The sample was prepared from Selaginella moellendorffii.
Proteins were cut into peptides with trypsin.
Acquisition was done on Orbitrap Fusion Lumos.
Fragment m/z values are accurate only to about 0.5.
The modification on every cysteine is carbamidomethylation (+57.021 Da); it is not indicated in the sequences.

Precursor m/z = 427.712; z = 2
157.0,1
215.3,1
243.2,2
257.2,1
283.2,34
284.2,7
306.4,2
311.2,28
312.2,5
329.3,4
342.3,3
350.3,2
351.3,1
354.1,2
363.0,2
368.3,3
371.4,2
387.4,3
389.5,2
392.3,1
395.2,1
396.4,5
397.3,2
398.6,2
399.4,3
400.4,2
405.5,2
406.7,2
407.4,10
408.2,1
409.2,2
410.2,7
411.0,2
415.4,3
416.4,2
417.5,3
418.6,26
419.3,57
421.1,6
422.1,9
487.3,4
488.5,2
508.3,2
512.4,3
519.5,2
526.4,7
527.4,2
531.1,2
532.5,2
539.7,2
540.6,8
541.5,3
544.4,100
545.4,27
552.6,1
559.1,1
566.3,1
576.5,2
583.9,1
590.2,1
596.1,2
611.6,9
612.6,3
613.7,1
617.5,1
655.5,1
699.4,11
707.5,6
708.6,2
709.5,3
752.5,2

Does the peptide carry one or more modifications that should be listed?
Nope.

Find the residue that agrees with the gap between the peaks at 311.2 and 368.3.
Between the peaks lies a gap of 57.1, matching glycine (G), for which the residue mass is 57.0.

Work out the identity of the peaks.
- a2, 283.2
- b2, 311.2
- y3, 329.3
- b3-H2O, 350.3
- b3, 368.3
- b4-H2O, 407.4
- prec-H2O++, 418.6
- y5, 487.3
- b5-H2O, 508.3
- y6, 544.4
- y6 iso1, 545.4
- y7, 707.5
- y7 iso1, 708.6

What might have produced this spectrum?
FYGGTGPR, 99%

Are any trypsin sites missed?
There are none.

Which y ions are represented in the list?
y3, y5, y6 and y7.

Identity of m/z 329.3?
The peak at m/z 329.3 is y3: the last 3 residues (GPR), charge 1+.

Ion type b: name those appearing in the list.
b2 and b3.